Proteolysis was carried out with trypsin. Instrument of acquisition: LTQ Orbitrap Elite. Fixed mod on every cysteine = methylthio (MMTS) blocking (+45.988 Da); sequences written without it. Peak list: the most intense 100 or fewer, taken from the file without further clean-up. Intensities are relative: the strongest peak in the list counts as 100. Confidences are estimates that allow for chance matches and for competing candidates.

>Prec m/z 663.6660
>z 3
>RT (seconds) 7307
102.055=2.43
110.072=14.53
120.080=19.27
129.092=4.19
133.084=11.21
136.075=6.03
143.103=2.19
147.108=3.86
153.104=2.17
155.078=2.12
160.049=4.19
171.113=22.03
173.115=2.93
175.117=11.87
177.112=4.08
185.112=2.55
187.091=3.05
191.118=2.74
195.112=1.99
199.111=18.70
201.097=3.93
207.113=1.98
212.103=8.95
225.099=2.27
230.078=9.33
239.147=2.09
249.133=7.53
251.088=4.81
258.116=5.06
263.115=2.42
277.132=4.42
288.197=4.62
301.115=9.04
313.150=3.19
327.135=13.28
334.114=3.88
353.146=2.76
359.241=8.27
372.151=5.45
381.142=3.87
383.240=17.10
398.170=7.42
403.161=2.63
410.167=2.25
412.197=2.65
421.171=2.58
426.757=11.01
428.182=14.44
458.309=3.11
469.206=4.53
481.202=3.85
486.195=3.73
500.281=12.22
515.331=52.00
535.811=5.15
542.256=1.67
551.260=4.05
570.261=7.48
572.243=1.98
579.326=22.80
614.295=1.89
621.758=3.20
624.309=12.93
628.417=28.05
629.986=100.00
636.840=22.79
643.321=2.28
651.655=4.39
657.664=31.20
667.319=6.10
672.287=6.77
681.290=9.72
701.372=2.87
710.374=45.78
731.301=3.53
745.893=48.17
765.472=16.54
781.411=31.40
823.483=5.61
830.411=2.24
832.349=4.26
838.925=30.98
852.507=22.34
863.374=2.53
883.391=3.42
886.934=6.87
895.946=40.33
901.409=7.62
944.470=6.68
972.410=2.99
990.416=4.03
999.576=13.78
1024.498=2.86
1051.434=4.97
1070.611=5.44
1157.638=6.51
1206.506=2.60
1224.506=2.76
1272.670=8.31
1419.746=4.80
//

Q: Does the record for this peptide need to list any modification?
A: No, there is none to report.

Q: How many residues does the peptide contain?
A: Number of residues: 19.

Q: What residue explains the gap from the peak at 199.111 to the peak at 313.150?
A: For a gap of 114.039, the match is asparagine (N), with residue mass 114.043.

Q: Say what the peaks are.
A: 175.117 = y1+ +R | 359.241 = y3+ +AL | 458.309 = y4+ +V | 515.331 = y5+ +G | 628.417 = y6+ +I | 765.472 = y7+ +H | 383.240 = y7++ | 852.507 = y8+ +S | 426.757 = y8++ | 999.576 = y9+ +F | 1070.611 = y10+ +A | 535.811 = y10++ | 1157.638 = y11+ +S | 579.326 = y11++ | 1272.670 = y12+ +D | 636.840 = y12++ | 1419.746 = y13+ +F | 710.374 = y13++ | 745.893 = y14++ +A | 781.411 = y15++ +A | 838.925 = y16++ +D | 895.946 = y17++ +N | 944.470 = y18++ +P | 629.986 = y18+++ | 199.111 = b2+ +TP | 313.150 = b3+ +N | 428.182 = b4+ +D | 832.349 = b8+ | 990.416 = b10+ +SA | 1224.506 = b12+ +FS | 681.290 = b13++ +H | 701.372 = y13-H2O++ | 830.411 = y16-NH3++ | 886.934 = y17-H2O++ | 410.167 = b4-H2O+ | 481.202 = b5-H2O+ | 972.410 = b10-H2O+ | 1206.506 = b12-H2O+ | 672.287 = b13-H2O++ | 171.113 = a2+ | 657.664 = prec-H2O+++ | 212.103 = PN internal | 225.099 = SH internal | 230.078 = ND internal | 301.115 = NDA internal | 372.151 = NDAA internal | 398.170 = PNDA internal | 421.171 = AFDS internal | 469.206 = PNDAA internal | 110.072 = Imm-H | 120.080 = Imm-F

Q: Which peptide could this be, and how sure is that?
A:
- TPNDAAFDSAFSHIGVALR [0.99]